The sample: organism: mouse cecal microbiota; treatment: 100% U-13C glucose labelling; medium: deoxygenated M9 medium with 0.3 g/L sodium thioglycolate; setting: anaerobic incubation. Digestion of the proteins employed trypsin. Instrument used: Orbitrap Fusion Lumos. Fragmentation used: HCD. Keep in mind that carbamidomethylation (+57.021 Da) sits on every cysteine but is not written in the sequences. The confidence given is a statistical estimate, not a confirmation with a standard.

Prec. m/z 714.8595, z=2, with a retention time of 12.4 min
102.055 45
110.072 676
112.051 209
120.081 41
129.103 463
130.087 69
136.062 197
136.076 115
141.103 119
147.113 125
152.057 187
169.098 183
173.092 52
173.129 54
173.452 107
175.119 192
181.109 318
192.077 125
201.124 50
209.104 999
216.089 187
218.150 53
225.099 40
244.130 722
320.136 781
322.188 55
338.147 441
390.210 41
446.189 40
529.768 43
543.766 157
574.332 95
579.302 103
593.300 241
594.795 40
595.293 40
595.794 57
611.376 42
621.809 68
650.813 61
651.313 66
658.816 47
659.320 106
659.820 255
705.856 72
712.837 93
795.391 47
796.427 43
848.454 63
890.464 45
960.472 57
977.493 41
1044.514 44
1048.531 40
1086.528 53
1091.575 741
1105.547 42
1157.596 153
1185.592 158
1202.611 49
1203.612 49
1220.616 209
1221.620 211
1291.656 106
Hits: {"HAEPGFRPGHVPAG": "highly likely, 90%"}
Chemical formula: C64H93N21O17; Calculated mass: 1427.7058 Da; Error: -1.0 ppm; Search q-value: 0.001; Neutral mass: 1427.704 Da; Peptide ends: one end was not made by the enzyme
Peak identities: 209.10 is b2+, 320.14 is b3-H2O+, 1091.58 is y11+, 244.13 is y3+, 110.07 is imm(H), 338.15 is b3+, 181.11 is a2+, 593.30 is b11++, 1221.62 is y12+ isotope, 1220.62 is y12+, 169.10 is int. PA, 1185.59 is b11+, 543.77 is b10++, 1157.60 is a11+, 141.10 is int. PA-CO, 1291.66 is y13+, 705.86 is prec-H2O++, 1086.53 is b10+, 1203.61 is y12-H2O+ isotope, 1202.61 is y12-H2O+, 795.39 is b7+, 102.06 is imm(E), 977.49 is y10-NH3+, 120.08 is imm(F)